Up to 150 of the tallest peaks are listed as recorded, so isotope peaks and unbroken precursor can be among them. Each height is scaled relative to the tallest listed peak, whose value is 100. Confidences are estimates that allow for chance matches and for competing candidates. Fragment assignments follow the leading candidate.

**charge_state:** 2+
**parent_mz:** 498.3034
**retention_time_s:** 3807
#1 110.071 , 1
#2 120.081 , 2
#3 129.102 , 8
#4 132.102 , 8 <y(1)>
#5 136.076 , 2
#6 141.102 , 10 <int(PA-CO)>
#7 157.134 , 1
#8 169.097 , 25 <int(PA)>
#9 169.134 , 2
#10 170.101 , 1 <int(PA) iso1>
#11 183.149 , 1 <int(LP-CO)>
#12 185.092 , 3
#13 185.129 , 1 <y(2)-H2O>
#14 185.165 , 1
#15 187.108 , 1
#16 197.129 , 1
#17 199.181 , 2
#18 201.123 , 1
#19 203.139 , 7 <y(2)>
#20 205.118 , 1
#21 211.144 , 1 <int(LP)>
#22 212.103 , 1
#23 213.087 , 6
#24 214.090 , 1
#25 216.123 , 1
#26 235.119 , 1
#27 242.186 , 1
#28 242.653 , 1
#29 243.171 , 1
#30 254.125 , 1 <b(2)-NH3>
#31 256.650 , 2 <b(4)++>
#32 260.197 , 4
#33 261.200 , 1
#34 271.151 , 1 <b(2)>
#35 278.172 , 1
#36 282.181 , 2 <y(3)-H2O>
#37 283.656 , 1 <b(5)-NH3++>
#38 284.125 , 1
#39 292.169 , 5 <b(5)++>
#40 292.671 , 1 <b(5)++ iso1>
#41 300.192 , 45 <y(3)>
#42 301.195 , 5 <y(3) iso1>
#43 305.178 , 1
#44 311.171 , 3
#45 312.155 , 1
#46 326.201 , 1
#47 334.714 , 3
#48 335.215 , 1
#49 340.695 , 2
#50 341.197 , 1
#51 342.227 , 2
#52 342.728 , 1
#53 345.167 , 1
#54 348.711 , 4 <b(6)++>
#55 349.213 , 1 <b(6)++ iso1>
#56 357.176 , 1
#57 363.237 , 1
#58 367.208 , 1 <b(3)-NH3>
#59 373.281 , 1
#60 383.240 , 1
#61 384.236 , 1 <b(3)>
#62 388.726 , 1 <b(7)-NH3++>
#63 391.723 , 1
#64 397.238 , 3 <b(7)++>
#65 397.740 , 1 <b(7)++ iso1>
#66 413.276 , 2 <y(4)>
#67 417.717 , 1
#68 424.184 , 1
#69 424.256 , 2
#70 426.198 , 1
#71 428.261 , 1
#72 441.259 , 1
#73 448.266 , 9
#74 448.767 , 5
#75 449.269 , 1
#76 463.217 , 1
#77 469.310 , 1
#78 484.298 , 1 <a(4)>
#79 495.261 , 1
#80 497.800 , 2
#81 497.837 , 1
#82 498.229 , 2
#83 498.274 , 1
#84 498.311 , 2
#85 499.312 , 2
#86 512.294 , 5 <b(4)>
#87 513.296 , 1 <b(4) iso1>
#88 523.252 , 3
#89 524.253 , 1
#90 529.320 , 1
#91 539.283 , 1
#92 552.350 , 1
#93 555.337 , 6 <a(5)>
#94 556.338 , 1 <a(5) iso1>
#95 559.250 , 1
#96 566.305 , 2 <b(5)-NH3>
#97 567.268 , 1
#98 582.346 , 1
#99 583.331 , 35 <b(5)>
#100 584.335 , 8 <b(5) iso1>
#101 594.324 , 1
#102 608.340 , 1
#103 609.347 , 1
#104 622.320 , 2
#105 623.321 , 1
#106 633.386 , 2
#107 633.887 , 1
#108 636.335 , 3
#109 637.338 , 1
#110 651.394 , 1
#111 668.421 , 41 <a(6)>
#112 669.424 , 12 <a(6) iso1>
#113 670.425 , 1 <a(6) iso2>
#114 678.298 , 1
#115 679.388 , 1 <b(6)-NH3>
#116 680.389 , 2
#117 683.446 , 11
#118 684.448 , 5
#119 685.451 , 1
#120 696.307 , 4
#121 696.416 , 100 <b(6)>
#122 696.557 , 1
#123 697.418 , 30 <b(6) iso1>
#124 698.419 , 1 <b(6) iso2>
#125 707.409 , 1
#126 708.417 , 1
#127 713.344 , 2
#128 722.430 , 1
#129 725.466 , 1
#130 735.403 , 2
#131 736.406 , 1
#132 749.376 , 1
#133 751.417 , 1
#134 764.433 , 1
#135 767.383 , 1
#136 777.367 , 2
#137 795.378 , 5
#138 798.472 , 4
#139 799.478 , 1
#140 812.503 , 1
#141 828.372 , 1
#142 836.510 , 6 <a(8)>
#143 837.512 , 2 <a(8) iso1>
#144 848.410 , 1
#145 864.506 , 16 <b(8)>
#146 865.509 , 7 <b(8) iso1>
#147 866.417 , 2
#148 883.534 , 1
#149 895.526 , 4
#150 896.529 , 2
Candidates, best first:
1. NRLQALPAL (0.99)
Modifications: none; Calculated mass: 994.5924 Da; Explained intensity: 70%; Cleavages seen: 7 of 8; From protein: Apolipoprotein C-IV (APOC4, P55056); Neutral mass: 994.592 Da; Residues the ladder does not order: N1-R2
Looks chimeric with: VPDPNVIKL, 2+, precursor 497.80. Ions: 197.13 = b(2); 260.20 = y(2); 312.16 = b(3); 373.28 = y(3); 523.25 = b(5); 622.32 = b(6); 683.45 = y(6); 735.40 = b(7); 798.47 = y(7); 895.53 = y(8)

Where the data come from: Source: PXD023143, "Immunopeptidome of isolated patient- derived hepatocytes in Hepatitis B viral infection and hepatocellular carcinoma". Origin (species): Homo sapiens. Conditions of this sample: extract: HLA-I bound peptides (immunoprecipitation). Prep note: protease digestion skipped. Fragmentation was carried out by HCD, with Orbitrap Fusion Lumos as the instrument.